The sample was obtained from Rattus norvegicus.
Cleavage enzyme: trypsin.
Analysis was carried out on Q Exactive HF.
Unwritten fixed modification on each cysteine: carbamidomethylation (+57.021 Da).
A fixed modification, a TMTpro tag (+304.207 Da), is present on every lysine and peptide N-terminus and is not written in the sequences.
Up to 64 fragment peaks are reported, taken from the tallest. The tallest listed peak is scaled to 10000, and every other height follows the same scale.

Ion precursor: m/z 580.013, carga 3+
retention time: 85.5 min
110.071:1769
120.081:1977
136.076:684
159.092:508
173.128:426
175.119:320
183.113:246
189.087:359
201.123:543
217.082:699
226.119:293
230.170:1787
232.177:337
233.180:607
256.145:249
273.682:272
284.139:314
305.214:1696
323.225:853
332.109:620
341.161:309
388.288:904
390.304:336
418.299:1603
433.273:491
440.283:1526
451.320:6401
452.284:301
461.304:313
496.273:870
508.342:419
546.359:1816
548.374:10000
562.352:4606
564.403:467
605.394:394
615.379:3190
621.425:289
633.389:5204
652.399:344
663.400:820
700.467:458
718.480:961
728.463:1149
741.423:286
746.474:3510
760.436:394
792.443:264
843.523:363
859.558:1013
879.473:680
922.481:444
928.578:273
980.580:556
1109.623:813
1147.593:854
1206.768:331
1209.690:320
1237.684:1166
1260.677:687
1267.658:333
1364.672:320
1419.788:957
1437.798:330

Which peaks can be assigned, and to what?
  451.320 y1
  548.374 y2
  663.400 y3
  792.443 y4
  879.473 y5
  418.299 b1
  546.359 b2
  633.389 b3
  746.474 b4
  859.558 b5
  615.379 b3-H2O
  728.463 b4-H2O
  928.578 b6-H2O
  390.304 a1
  605.394 a3
  718.480 a4
  173.128 int SI-CO
  183.113 int SI-H2O
  189.087 int SE-CO
  201.123 int SI
  217.082 int SE
  332.109 int SED
  305.214 tag ion

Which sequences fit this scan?
IQSILSEDPK (99%)

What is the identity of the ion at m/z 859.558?
The peak at m/z 859.558 comes from b5, that is, the first 5 residues (IQSIL), charge 1+.

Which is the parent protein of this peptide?
Serum paraoxonase/arylesterase 1 (Pon1, P55159), residues 307 to 316.

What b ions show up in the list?
b1, b2, b3, b4 and b5.

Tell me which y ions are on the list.
y1, y2, y3, y4 and y5.